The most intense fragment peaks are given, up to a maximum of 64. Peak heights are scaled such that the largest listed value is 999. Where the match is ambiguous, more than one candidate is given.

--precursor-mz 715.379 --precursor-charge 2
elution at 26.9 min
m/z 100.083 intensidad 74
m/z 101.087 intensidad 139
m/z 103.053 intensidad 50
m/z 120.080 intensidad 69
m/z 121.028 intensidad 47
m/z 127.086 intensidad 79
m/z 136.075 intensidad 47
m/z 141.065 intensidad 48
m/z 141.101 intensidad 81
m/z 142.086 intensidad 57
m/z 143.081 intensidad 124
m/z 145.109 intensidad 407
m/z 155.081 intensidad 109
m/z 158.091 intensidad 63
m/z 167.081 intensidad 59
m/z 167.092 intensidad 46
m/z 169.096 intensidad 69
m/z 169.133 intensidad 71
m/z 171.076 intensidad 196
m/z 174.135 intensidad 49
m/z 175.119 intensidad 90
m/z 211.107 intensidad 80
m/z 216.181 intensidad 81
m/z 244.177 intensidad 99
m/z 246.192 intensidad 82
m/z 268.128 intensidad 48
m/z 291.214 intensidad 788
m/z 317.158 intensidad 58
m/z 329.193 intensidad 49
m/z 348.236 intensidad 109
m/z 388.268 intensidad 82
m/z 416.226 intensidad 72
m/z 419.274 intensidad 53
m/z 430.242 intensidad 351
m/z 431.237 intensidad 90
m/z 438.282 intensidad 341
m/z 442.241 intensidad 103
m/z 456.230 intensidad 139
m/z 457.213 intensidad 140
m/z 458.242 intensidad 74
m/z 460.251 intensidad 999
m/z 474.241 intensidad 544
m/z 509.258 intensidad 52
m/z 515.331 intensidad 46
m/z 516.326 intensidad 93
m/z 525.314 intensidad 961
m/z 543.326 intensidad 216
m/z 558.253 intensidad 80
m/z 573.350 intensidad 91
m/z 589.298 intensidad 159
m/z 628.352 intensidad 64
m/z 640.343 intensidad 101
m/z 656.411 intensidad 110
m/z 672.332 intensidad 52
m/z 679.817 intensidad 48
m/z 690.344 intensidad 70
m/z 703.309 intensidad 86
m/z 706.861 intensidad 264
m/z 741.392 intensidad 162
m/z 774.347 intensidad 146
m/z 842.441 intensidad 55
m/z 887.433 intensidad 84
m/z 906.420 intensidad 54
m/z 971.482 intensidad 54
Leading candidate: (+144.10)-VE(+57.02)IIANDQGNR
P(correct): 70%
Not ruled out: (+144.10)-VE(+57.02)ILANDQGNR, 20%
Ions assigned, assuming the first:
525.314	b3-H2O
474.241	y4
145.109	cleaved tag
430.242	b2
706.861	precursor-NH3^2
543.326	b3
774.347	y7
457.213	y4-NH3
456.230	y4-H2O
656.411	b4
244.177	b1
175.119	y1
703.309	y6
887.433	y8
216.181	a1
158.091	y1-NH3
515.331	a3

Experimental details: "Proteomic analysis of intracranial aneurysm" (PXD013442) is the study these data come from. Sample organism: Homo sapiens. Sample conditions: material: brain vessel tissue; groups in itraq mix: control and three intracranial aneurysm subgroups (pooled). Digest: trypsin. Acquired on LTQ Orbitrap with HCD.